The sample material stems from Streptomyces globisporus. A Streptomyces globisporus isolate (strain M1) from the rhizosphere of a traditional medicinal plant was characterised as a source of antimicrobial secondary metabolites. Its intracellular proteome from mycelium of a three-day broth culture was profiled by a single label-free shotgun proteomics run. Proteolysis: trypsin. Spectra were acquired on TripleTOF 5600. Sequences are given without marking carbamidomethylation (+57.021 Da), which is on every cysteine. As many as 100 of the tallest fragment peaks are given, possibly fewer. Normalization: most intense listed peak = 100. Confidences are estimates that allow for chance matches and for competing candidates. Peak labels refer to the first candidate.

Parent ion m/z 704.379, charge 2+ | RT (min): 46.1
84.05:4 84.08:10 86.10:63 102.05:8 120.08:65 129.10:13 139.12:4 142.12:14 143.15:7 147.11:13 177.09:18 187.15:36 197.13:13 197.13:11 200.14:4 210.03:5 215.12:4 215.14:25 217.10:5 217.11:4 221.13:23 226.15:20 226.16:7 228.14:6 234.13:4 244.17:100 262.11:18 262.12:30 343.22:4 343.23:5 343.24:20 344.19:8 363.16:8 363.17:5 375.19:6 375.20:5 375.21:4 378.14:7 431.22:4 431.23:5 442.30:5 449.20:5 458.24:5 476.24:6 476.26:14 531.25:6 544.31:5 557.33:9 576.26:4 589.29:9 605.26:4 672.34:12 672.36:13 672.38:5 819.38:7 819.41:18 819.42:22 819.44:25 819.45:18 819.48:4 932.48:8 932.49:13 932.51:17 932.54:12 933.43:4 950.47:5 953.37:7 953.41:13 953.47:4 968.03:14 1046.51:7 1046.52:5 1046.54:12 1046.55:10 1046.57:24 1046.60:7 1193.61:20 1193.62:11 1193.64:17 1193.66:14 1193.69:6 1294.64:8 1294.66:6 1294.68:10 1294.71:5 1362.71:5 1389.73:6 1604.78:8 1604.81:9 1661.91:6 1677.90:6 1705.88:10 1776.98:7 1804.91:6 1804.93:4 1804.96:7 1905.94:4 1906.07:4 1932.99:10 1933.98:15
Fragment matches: 84.08 [imm. K-NH3] | 86.10 [imm. L/I] | 120.08 [imm. F] | 147.11 [y1+] | 187.15 [a2+] | 197.13 [b2-H2O+] | 215.14 [b2+] | 226.15 [y2-H2O+] | 244.17 [y2+] | 344.19 [b3-H2O+] | 363.16 [int(TFN)] | 375.20 [int(FNL)] | 442.30 [y4+] | 458.24 [b4-H2O+] | 476.24 [b4+] | 557.33 [y5+] | 672.36 [y6+] | 819.42 [y7+] | 932.51 [y8+] | 1046.55 [y9+] | 1193.62 [y10+] | 1294.66 [y11+]
Peptide call: ITFNLFDDVVPK (confident)
PTMs: none | Share of listed intensity explained: 40% | Cleavages seen: 10 of 11